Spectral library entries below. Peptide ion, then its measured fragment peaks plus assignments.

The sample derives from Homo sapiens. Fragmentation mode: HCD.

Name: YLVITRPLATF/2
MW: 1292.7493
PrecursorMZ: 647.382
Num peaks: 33
119.050 2
120.081 12 immonium F
136.076 84 immonium Y
166.087 12 y1
183.150 4 int. PL-CO
185.165 5
204.138 2
211.145 2 int. PL
238.809 2
248.796 2
249.160 100 a2
251.525 2
253.937 2
264.425 2
267.134 10 y2
277.155 59 b2
282.181 2 int. PLA
294.491 2
325.340 2
331.201 4
376.221 9 b3
387.608 3
427.066 3
427.130 3
470.302 3
548.309 3 y5
704.409 10 y6
723.477 3
744.471 3
805.459 25 y7
918.539 36 y8
1017.612 48 y9
1027.631 4 b9
Probability correct: 99%

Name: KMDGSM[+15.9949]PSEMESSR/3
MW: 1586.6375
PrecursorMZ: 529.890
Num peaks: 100
110.072 8
129.103 44
157.098 27 int. PS-CO
158.094 7 y1-NH3
159.093 5
167.083 19 int. PS-H2O
175.120 20 y1
185.093 16 int. PS
189.088 3
199.073 4
209.105 8
230.078 3
260.090 4 int. DGS
262.154 13 y2
268.131 4
274.015 3
281.136 10
284.010 17
296.126 15 int. PSE-H2O
298.016 3
305.138 4 y5 2+
314.138 12 int. PSE
324.630 17 b6-H2O 2+
349.185 57 y3
373.120 7
375.173 8 b3
391.130 9 int. MDGS
403.665 4
407.123 3 int. DGSM[+15.9949]
425.677 4 b8 2+
432.194 3 b4
437.702 12
443.966 3
452.699 14 y8-H2O 2+
454.982 7
455.966 3
459.250 3
460.217 10 y4-H2O
460.698 7
461.703 43 y8 2+
462.700 3
464.959 3
469.703 30
471.223 3
478.228 97 y4
479.973 4
484.185 3
490.204 3 b9 2+
496.880 7
496.997 19
497.984 4
501.216 37 b5-H2O
502.886 10
507.975 6
508.557 12 precursor-CH4SO 3+
517.213 7
517.882 7
518.215 11
519.226 32 b5
523.888 12 precursor-H2O 3+
535.222 19 y9 2+
561.263 17
574.277 15
584.253 12
585.243 4
590.259 4
602.266 27 b6-CH4SO
609.270 100 y5
625.264 22
627.265 6
632.257 10
648.251 17 b6-H2O
650.267 46
666.262 72 b6
668.261 8
672.393 4
690.303 9
720.301 16 y6-H2O
738.313 75 y6
754.306 10
777.346 11
807.334 11 y7-H2O
816.336 4
823.326 7
825.345 57 y7
832.337 7 b8-H2O
833.323 4 b8-NH3
834.335 4
835.328 17
841.344 15
849.424 7
851.314 4
874.395 10
904.381 19 y8-H2O
906.405 3
920.381 4
922.399 52 y8
938.392 12
961.406 4
979.390 12 b9
Probability correct: 99%

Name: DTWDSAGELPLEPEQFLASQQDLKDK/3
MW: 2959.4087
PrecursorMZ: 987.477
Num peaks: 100
101.071 5 immonium Q
120.081 11 immonium F
126.055 18
129.102 15 y1-H2O
130.065 12
136.076 3
138.055 80
144.065 12
147.112 6 y1
159.091 100 immonium W
167.033 5
168.065 42
175.119 3
183.149 21 int. LP-CO
186.076 16
187.071 6 int. GE
187.086 9
189.087 16 a2
197.044 6
199.070 3 b2-H2O
204.086 40
211.144 27 int. LP
217.082 14 b2
227.101 7 int. EP
243.133 6 int. EL
258.108 7 int. EQ
260.138 7 int. TW-CO
262.140 10 y2
274.091 18
285.087 11
288.133 7 int. TW
292.100 7
300.155 6 int. GEL
302.113 22 int. WD
327.128 3
340.185 47 int. ELP
345.140 6 int. SAGE
355.162 11 int. PEQ
366.137 15
385.149 21 b3-H2O
389.141 8
390.233 13 y3
397.205 5 int. GELP
403.160 15 b3
440.214 3
442.161 5
453.270 12 int. ELPL
458.223 6
460.169 8
500.176 7 b4-H2O
502.227 6 int. PEQF
503.320 13 y4
518.187 12 b4
566.365 8
587.210 6 b5-H2O
605.218 11 b5
611.335 5
615.314 6 int. PEQFL
618.344 7 y5
639.334 6
640.230 7
640.325 3
658.245 13 b6-H2O
676.249 7 b6
715.264 5 b7-H2O
733.273 6 b7
746.396 6 y6
814.904 5 y14-H2O 2+
823.921 45 y14 2+
839.479 6
844.307 5 b8-H2O
862.314 7 b8
874.456 3 y7
879.435 9 y15-H2O 2+
888.436 8 y15 2+
888.943 10 y15 2+ isotope
954.495 5
957.389 3 b9-H2O
961.493 20 y8
984.498 5 y17-H2O 2+
985.007 9 y17-NH3 2+
985.489 5
993.510 99 y17 2+
1025.514 5
1032.528 28 y9
1041.537 3 y18-NH3 2+
1050.052 24 y18 2+
1069.540 5
1143.086 18 y20 2+
1144.547 5
1145.612 15 y10
1178.583 8
1222.603 7
1280.116 6
1292.682 12 y11
1421.744 3
1465.208 6
1646.840 56 y14
1775.850 5 y15
1985.956 6
Probability correct: 99%

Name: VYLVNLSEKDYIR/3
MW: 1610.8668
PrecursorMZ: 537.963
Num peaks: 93
101.072 2
110.072 2
119.050 2
120.081 6
129.103 5
136.076 100 immonium Y
147.113 2
158.093 2 y1-NH3
167.056 4
169.134 9
175.119 17 y1
183.113 2 int. LS-H2O
183.150 22
185.165 22 int. LV-CO
197.129 11
200.140 12 int. NL-CO
201.124 2 int. LS
211.144 13
213.160 9 int. LV
214.119 12 int. VN
219.150 2
228.135 7 int. NL
235.144 63 a2
249.160 17 int. YL-CO
263.139 21 b2
277.155 16 int. YL
288.203 2 y2
299.062 10
301.059 4
310.213 2
327.203 19 int. LVN
339.204 4
376.224 4 b3
412.293 3
416.038 4
440.286 2 int. LVNL
451.267 17 y3
454.229 1
455.735 6 y7 2+
479.260 5
486.772 3
487.273 16
487.774 82
490.268 2 int. YLVN
512.278 6 y8 2+
517.273 1
517.771 2
519.315 4
520.315 6
552.279 2
560.293 2 y9-H2O 2+
560.786 6 y9-NH3 2+
566.294 9 y4
569.299 31 y9 2+
574.781 2
609.831 2 y10-H2O 2+
610.323 3 y10-NH3 2+
618.833 32 y10 2+
623.825 2
624.316 2
633.339 2
634.341 5
635.342 11
666.372 2 y11-H2O 2+
666.865 2 y11-NH3 2+
675.375 35 y11 2+
694.389 11 y5
745.379 2
746.381 2
747.376 3
748.392 2 y12-NH3 2+
756.907 12 y12 2+
757.408 12 y12 2+ isotope
761.398 2
762.402 9
763.401 26
764.402 32
772.455 1
823.432 12 y6
863.436 2
875.486 3
876.486 15
877.486 35
892.455 2 y7-H2O
893.446 2
910.464 43 y7
973.537 3
974.539 17
1023.549 15 y8
1062.552 2
1120.570 5 y9-NH3
1137.592 28 y9
1236.661 6 y10
Probability correct: 99%

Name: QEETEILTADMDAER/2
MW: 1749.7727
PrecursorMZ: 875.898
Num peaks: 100
101.072 12 a1
102.056 20 immonium E
104.054 5 immonium M
110.072 17
112.088 5 immonium R-NH3
115.087 7
116.071 7
120.081 14
126.055 6
129.067 10
129.103 28
130.050 7
130.087 8
133.061 8
136.076 29
138.056 12
144.066 8
147.113 9
158.093 7 y1-NH3
159.092 23
167.082 10
168.066 5
169.134 4
175.120 44 y1
185.093 8
187.072 6 int. AD
195.077 18
197.129 4 int. LT-H2O
199.109 6
201.088 6 int. AE
201.124 4
204.088 5
212.104 23
213.088 57 int. ET-H2O
215.140 6 int. LT
223.072 4
226.119 10
230.114 100 a2
231.098 20 int. ET
237.124 5
240.099 23 b2-H2O
240.135 5
241.083 28 b2-NH3
244.093 5
258.109 24 b2
258.146 4
288.121 6 int. TAD
304.162 5 y2
324.120 6
331.162 12
341.146 5
342.131 12 int. EET-H2O
344.183 4 int. TEI
360.142 4 int. EET
362.104 5 int. DMD
369.142 17 b3-H2O
370.125 12 b3-NH3
375.200 44 y3
385.151 4
385.173 5
387.152 16 b3
435.153 8
452.179 6
453.163 26
470.190 9 b4-H2O
471.173 15 b4-NH3
488.200 4 b4
490.229 7 y4
581.221 5
582.206 23
599.233 15 b5-H2O
600.216 14 b5-NH3
610.333 5
617.242 9 b5
621.268 42 y5
656.291 4
712.316 8 b6-H2O
713.298 9 b6-NH3
730.327 6 b6
736.296 21 y6
745.402 4
756.424 5
756.927 6
773.397 6
807.333 32 y7
825.402 4 b7-H2O
857.887 5
858.388 7
866.893 39 precursor-H2O 2+
900.518 5
908.382 69 y8
1021.467 81 y9
1088.597 4
1134.553 33 y10
1175.570 5
1263.597 17 y11
1274.633 7
1364.644 16 y12
1493.683 10 y13
1522.753 14
Probability correct: 99%